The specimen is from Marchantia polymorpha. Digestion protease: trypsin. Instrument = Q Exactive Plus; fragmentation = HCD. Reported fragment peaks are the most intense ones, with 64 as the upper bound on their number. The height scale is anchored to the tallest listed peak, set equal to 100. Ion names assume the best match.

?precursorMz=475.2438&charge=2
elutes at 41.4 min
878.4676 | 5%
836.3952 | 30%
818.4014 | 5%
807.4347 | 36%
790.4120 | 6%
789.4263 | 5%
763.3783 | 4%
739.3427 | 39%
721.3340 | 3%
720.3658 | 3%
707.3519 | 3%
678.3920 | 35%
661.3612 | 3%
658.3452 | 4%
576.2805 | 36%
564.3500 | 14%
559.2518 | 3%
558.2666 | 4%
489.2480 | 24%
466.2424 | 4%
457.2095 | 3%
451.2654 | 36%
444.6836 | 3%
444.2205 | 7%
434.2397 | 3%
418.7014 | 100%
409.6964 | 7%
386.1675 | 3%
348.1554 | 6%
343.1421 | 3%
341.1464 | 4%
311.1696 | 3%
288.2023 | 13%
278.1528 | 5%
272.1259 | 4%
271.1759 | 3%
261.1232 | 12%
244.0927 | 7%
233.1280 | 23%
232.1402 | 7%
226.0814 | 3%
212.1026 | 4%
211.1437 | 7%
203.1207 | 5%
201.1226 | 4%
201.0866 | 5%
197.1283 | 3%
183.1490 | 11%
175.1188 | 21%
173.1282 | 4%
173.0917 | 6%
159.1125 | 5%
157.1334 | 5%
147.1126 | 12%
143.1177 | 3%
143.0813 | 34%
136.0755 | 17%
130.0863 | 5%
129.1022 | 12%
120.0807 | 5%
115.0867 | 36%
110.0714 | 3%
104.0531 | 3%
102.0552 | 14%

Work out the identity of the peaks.
  147.1126 y1
  278.1528 y2
  489.2480 y4
  576.2805 y5
  739.3427 y6
  836.3952 y7
  418.7014 y7++
  211.1437 b2
  129.1022 y1-H2O
  130.0863 y1-NH3
  261.1232 y2-NH3
  558.2666 y5-H2O
  559.2518 y5-NH3
  721.3340 y6-H2O
  409.6964 y7-H2O++
  183.1490 a2
  466.2424 precursor-H2O++
  212.1026 internal PN
  343.1421 internal PNM
  348.1554 internal PYS
  104.0531 imm(M)
  136.0755 imm(Y)

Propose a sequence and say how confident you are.
IPYSPNMK (99%)
Probable co-eluting peptide: AAENIYIR, charge 2, m/z 475.26; its peaks: b2 143.0813, y1 175.1188, b3 272.1259, y2 288.2023, b4 386.1675, y3 451.2654, y4 564.3500, y5 678.3920, y6 807.4347, y7 878.4676